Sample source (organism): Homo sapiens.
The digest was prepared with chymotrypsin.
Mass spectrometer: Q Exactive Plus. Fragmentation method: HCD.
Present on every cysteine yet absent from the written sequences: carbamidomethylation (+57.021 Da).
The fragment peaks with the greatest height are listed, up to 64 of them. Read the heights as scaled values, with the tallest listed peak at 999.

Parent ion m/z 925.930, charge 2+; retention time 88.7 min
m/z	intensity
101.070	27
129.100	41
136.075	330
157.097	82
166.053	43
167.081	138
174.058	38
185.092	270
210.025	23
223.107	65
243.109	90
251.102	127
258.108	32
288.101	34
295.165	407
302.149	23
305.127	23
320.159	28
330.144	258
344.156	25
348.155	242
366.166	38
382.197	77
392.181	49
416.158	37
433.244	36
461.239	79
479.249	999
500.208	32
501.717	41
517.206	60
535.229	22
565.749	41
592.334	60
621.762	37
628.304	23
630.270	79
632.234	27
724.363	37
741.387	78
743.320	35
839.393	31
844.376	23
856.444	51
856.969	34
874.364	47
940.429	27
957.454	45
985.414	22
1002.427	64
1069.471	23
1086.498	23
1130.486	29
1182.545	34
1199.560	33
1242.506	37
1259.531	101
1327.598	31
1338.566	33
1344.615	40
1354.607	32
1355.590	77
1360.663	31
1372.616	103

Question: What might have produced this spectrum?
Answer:
1. (+42.01)-MNQTDKNQQEIPSYL (almost certain)

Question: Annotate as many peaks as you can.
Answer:
295.165 y2
382.197 y3
479.249 y4
592.334 y5
174.058 b1
288.101 b2
416.158 b3
517.206 b4
632.234 b5
874.364 b7
1002.427 b8
501.717 b8^2+
1130.486 b9
565.749 b9^2+
1259.531 b10
630.270 b10^2+
1372.616 b11
461.239 y4-18
1242.506 b10-17
621.762 b10-17^2+
1354.607 b11-18
1355.590 b11-17
1344.615 a11
157.097 internal PS-28
167.081 internal PS-18
185.092 internal PS
223.107 internal SY-28
243.109 internal NQ
251.102 internal SY
258.108 internal QE
330.144 internal PSY-18
344.156 internal NQT
348.155 internal PSY
500.208 internal NQQE
101.070 imm(Q)
136.075 imm(Y)